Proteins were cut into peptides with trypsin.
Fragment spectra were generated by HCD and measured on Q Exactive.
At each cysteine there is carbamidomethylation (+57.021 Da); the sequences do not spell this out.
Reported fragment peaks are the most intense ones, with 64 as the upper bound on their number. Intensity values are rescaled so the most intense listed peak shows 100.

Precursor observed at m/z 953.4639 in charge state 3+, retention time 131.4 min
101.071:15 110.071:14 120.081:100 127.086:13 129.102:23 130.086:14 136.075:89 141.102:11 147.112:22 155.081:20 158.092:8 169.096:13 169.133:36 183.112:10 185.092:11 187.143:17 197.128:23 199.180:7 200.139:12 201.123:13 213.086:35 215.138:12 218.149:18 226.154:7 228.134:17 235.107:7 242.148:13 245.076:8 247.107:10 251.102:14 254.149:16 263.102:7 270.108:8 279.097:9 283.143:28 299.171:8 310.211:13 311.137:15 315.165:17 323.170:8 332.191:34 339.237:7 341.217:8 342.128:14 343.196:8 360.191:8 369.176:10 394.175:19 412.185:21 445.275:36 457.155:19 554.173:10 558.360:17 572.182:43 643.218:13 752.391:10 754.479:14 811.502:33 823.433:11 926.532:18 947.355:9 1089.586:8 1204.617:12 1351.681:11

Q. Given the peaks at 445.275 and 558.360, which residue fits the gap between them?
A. The gap comes to 113.085. The residue that fits is leucine or isoleucine (L/I), residue mass 113.084.

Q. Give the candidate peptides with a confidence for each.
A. FYTLQVAPDEDDIFDYDGPVIINAK
Probability correct: 99%

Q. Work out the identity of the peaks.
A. 147.11 (y1), 218.15 (y2), 332.19 (y3), 445.28 (y4), 558.36 (y5), 754.48 (y7), 811.50 (y8), 926.53 (y9), 1089.59 (y10), 1204.62 (y11), 1351.68 (y12), 311.14 (b2), 412.19 (b3), 752.39 (b6), 823.43 (b7), 129.10 (y1-H2O), 130.09 (y1-NH3), 200.14 (y2-H2O), 201.12 (y2-NH3), 315.17 (y3-NH3), 394.18 (b3-H2O), 283.14 (a2), 127.09 (internal GP-CO), 141.10 (internal AP-CO), 155.08 (internal GP), 169.10 (internal AP), 169.13 (internal PV-CO), 185.09 (internal PD-CO), 187.14 (internal TL-CO), 197.13 (internal PV), 213.09 (internal PD), 215.14 (internal TL), 228.13 (internal QV), 235.11 (internal FD-CO), 242.15 (internal LQ), 245.08 (internal DE), 251.10 (internal DY-CO), 254.15 (internal GPV), 263.10 (internal FD), 270.11 (internal DGP), 279.10 (internal DY), 299.17 (internal QVA), 310.21 (internal PVI), 341.22 (internal LQV), 342.13 (internal PDE), 343.20 (internal TLQ), 369.18 (internal DGPV), 457.16 (internal PDED), 572.18 (internal PDEDD), 101.07 (imm. Q), 120.08 (imm. F), 136.08 (imm. Y)

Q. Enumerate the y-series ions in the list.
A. y1, y2, y3, y4, y5, y7, y8, y9, y10, y11 and y12.

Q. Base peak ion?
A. It is imm. F at m/z 120.081: the immonium ion of phenylalanine.

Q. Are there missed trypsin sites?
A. No.

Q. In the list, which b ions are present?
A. b2, b3, b6 and b7.